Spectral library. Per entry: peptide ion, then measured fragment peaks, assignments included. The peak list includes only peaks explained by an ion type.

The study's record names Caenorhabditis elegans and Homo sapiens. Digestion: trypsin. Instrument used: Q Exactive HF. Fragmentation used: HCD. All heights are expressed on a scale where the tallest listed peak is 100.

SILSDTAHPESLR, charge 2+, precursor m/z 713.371
102.0553 22.0% "E immonium"
110.0716 68.5% "H immonium"
155.0809 12.8% "int(TA-H2O)"
173.0919 12.1% "int(TA)"
173.1286 96.6% "a2"
175.1192 48.7% "y1"
199.1075 15.2% "int(PE-CO)"
201.1232 100.0% "b2"
217.0821 10.0% "int(DT)"
227.1017 13.5% "int(PE)"
288.2018 9.9% "y2"
314.2074 12.0% "b3"
369.6982 13.7% "y6++"
556.7690 14.8% "y10++"
601.3298 87.8% "y5"
613.3120 32.1% "y11++"
738.3926 25.7% "y6"
809.4201 12.5% "y7"
910.4698 23.0% "y8"
1025.5043 15.2% "y9"
1112.5343 36.5% "y10"
1225.6071 22.5% "y11"
Confidence: very strong, 99%

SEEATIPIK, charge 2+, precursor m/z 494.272
70.0659 15.3% "P immonium"
74.0609 4.7% "T immonium"
84.0451 7.6% "E-H2O immonium"
84.0813 11.3% "K-NH3 immonium"
86.0971 100.0% "L/I immonium"
102.0554 9.4% "E immonium"
129.1026 19.1% "y1-H2O"
130.0865 11.0% "y1-NH3"
145.0971 4.0% "int(AT-CO)"
147.1130 28.9% "y1"
155.0816 2.7% "int(AT-H2O)"
173.0930 5.7% "int(AT)"
183.1496 11.4% "int(IP-CO)"
187.1444 12.0% "int(TI-CO)"
189.0872 51.3% "a2"
197.1287 6.1% "int(TI-H2O)"
199.0712 2.9% "b2-H2O"
211.1439 10.2% "int(IP)"
215.1397 6.2% "int(TI)"
217.0824 29.2% "b2"
260.1969 3.6% "y2"
284.1237 5.7% "int(EAT-H2O)"
302.1335 4.1% "int(EAT)"
346.1250 3.5% "b3"
357.2497 57.0% "y3"
470.3355 4.4% "y4"
571.3840 2.9% "y5"
642.4213 6.1% "y6"
771.4639 7.0% "y7"
Confidence: very strong, 99%

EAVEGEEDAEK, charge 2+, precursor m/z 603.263
84.0450 29.2% "E-H2O immonium"
84.0813 26.7% "K-NH3 immonium"
102.0554 48.2% "a1"
129.1024 52.4% "y1-H2O"
130.0864 25.1% "y1-NH3"
147.1128 72.0% "y1"
159.0777 10.3% "int(EG-CO)"
173.0922 63.4% "a2"
183.0766 32.7% "b2-H2O"
187.0715 12.1% "int(EG)"
201.0870 100.0% "b2"
201.1216 32.1% "int(VE-CO)"
229.1182 31.8% "int(VE)"
241.0820 17.6% "int(EE-H2O)"
258.1447 20.5% "y2-H2O"
259.0925 9.3% "int(EE)"
276.1555 18.4% "y2"
282.1444 21.4% "b3-H2O"
298.1030 11.4% "int(EGE-H2O)"
300.1544 14.2% "b3"
316.1149 13.2% "int(EGE)"
347.1926 24.4% "y3"
462.2186 19.7% "y4"
591.2608 17.8% "y5"
720.3054 11.4% "y6"
777.3267 78.3% "y7"
888.3621 26.1% "y8-H2O"
906.3696 61.0% "y8"
1005.4406 18.0% "y9"
1059.4523 18.4% "y10-NH3"
Confidence: very strong, 99%

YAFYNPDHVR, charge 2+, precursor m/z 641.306
110.0719 13.2% "H immonium"
120.0810 94.6% "F immonium"
136.0757 100.0% "Y immonium"
175.1190 24.0% "y1"
191.1185 7.8% "int(AF-CO)"
207.1128 61.7% "a2"
219.1133 5.8% "int(AF)"
235.1077 64.5% "b2"
274.1880 8.2% "y2"
278.1134 9.8% "int(YN)"
283.1436 28.7% "int(FY-CO)"
303.1669 3.6% "y5-H2O++"
311.1400 8.9% "int(FY)"
312.1688 5.4% "y5++"
352.1603 7.2% "int(DHV)"
360.6766 6.1% "y6-NH3++"
369.1876 7.4% "y6++"
382.1753 17.5% "b3"
411.2462 45.7% "y3"
425.1833 5.2% "int(FYN)"
450.7150 3.2% "y7++"
509.2430 3.4% "y4-NH3"
524.2484 4.7% "y8++"
526.2759 5.6% "y4"
606.3032 7.7% "y5-NH3"
623.3278 65.9% "y5"
720.3455 8.2% "y6-NH3"
737.3674 38.8% "y6"
900.4341 40.2% "y7"
1047.5045 27.9% "y8"
1118.5331 9.0% "y9"
Confidence: very strong, 99%

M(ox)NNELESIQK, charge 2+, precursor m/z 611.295
86.0970 100.0% "L/I immonium"
87.0560 9.8% "N immonium"
101.0715 35.2% "Q immonium"
102.0555 22.8% "E immonium"
129.1024 68.3% "y1-H2O"
130.0865 45.7% "y1-NH3"
147.1129 75.4% "y1"
173.1285 12.4% "int(SI-CO)"
198.0872 20.6% "b2-CH4SO"
201.1235 24.3% "int(SI)"
242.1499 11.7% "int(IQ)"
244.0941 10.1% "int(NE)"
245.0575 17.9% "b2-NH3"
257.1609 31.5% "y2-H2O"
258.1443 62.4% "y2-NH3"
262.0861 50.3% "b2"
275.1719 40.2% "y2"
359.1019 22.1% "b3-NH3"
376.1300 13.4% "b3"
388.2584 16.1% "y3"
475.2881 37.0% "y4"
505.1725 13.0% "b4"
586.3192 9.6% "y5-H2O"
604.3314 38.4% "y5"
717.4132 33.7% "y6"
846.4606 16.1% "y7"
960.5006 15.2% "y8"
Confidence: very strong, 99%